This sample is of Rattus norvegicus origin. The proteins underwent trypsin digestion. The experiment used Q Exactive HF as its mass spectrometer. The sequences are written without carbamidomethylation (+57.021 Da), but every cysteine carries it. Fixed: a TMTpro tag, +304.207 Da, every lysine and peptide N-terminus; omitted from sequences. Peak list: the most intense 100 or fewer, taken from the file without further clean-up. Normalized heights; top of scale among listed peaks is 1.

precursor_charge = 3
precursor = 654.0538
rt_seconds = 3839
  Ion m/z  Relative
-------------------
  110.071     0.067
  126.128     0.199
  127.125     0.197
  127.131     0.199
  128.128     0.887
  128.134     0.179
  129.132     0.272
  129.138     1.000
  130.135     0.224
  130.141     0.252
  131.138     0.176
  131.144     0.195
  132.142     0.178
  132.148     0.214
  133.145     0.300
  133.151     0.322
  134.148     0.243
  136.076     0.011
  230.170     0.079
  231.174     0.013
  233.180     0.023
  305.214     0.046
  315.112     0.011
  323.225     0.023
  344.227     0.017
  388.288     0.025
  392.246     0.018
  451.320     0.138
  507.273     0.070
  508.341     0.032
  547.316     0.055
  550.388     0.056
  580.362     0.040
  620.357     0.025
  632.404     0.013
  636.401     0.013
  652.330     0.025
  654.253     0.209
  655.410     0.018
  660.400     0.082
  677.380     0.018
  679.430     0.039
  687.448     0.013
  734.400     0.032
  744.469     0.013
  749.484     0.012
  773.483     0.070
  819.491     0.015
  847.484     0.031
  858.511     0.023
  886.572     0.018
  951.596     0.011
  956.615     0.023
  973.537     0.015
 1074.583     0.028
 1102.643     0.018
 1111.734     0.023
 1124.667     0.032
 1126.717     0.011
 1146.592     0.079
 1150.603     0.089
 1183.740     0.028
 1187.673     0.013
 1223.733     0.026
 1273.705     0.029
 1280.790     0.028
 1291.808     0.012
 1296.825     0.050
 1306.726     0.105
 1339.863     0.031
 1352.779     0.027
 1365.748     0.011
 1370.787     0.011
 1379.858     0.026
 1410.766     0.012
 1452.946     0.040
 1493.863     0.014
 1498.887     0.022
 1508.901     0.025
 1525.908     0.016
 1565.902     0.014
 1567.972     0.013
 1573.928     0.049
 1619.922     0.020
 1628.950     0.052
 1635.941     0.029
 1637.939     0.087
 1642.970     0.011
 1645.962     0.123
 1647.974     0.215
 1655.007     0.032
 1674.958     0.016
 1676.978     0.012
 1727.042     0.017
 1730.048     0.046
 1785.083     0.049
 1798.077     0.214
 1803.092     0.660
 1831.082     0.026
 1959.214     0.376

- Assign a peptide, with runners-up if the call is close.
  GANILLTDNGHVK
ID confidence: secure, 99%
Alternatives: n/a

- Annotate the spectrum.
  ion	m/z
y1+	451.320
y2+	550.388
y3+	687.448
y3++	344.227
y4+	744.469
y5+	858.511
y6+	973.537
y7+	1074.583
y8+	1187.673
b3+	547.316
b4+	660.400
b5+	773.483
b6+	886.572
b8+	1102.643
b10+	1273.705
b11+	1410.766
a4+	632.404
imm H	110.071
tag ion	305.214
tag reporter	126.128
tag reporter	127.125
tag reporter	127.131
tag reporter	128.128
tag reporter	128.134
tag reporter	129.132
tag reporter	129.138
tag reporter	130.135
tag reporter	130.141
tag reporter	131.138
tag reporter	131.144
tag reporter	132.142
tag reporter	132.148
tag reporter	133.145
tag reporter	133.151
tag reporter	134.148

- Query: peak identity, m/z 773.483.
  The peak at m/z 773.483 comes from b5+, that is, the first 5 residues (GANIL), charge 1+.

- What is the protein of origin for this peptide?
  Mitogen-activated protein kinase kinase kinase kinase 3 (Map4k3, Q924I2), residues 139 to 151.